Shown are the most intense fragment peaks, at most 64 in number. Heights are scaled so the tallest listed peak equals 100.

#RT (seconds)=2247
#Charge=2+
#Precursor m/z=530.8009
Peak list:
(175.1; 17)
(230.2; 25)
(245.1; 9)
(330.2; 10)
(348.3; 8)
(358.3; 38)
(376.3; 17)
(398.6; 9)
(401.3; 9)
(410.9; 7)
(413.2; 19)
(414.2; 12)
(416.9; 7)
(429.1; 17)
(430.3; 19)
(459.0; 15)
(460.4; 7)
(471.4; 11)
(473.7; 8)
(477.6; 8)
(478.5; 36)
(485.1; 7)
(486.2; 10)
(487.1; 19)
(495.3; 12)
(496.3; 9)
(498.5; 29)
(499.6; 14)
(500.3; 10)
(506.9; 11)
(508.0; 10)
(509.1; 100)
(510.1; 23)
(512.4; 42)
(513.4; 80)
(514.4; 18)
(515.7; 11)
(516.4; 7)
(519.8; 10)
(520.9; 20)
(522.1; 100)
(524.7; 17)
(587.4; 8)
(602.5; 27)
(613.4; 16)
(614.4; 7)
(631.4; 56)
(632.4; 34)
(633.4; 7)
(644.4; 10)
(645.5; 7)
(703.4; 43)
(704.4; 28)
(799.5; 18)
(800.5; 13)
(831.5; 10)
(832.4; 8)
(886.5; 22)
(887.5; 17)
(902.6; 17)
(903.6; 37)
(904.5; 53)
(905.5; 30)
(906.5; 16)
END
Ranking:
1. [+229.1629]-QATTPASR (confidence 95%)
PTMs: a TMT 6/10/11-plex tag on the N-terminus
Elemental formula: C41[13C]4H78N13[15N]O15
Theoretical neutral mass: 1059.5876 Da
Precursor error: -0.3 ppm
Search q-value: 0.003
Protein match: Histone-lysine N-methyltransferase 2A (KMT2A, Q03164)
Protein positions: 1285-1292
Observed mass: 1059.587 Da
Residues the ladder does not order: A2-T4, P5-A6
Marked peaks: 175.1 [y1], 245.1 [y2-NH3], 330.2 [a1], 358.3 [b1], 401.3 [a2], 413.2 [y4-NH3], 430.3 [y4], 512.4 [b3-H2O], 513.4 [b3-NH3], 514.4 [b3-NH3 M+1], 522.1 [precursor-H2O(2+)], 613.4 [b4-H2O], 631.4 [b4], 703.4 [y7], 799.5 [b6], 886.5 [b7]

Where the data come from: Organism: Homo sapiens. Protein cleavage by trypsin. Spectra were recorded on Orbitrap Fusion using CID fragmentation. Fragment masses are of low resolution, good to about 0.5 m/z.